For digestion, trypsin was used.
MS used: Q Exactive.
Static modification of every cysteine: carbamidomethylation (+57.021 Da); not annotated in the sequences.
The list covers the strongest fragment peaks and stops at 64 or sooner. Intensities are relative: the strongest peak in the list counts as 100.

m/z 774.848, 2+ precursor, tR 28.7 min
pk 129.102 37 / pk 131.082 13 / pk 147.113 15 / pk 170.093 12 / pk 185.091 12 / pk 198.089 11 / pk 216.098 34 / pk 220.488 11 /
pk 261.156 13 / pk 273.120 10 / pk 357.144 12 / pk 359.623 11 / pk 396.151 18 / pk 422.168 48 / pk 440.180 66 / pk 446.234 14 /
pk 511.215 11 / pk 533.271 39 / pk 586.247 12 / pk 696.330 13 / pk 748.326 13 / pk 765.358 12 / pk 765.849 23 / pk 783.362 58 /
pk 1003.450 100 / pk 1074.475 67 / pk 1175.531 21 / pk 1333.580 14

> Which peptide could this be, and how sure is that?
QSGTTAGYSYSNANK - 0.99

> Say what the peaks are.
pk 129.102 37 y1-H2O / pk 131.082 13 ? / pk 147.113 15 y1 / pk 170.093 12 ? / pk 185.091 12 ? / pk 198.089 11 b2-H2O / pk 216.098 34 b2 / pk 220.488 11 ? /
pk 261.156 13 y2 / pk 273.120 10 b3 / pk 357.144 12 b4-NH3 / pk 359.623 11 ? / pk 396.151 18 ? / pk 422.168 48 ? / pk 440.180 66 ? / pk 446.234 14 y4 /
pk 511.215 11 ? / pk 533.271 39 y5 / pk 586.247 12 b7-NH3 / pk 696.330 13 y6 / pk 748.326 13 b8-H2O / pk 765.358 12 y7-H2O / pk 765.849 23 prec-H2O 2+ / pk 783.362 58 y7 /
pk 1003.450 100 y9 / pk 1074.475 67 y10 / pk 1175.531 21 y11 / pk 1333.580 14 y13

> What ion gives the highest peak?
Peak m/z 1003.450 -> y9: the last 9 residues (GYSYSNANK), charge 1+.

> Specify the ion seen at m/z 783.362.
Peak m/z 783.362 -> y7: the last 7 residues (SYSNANK), charge 1+.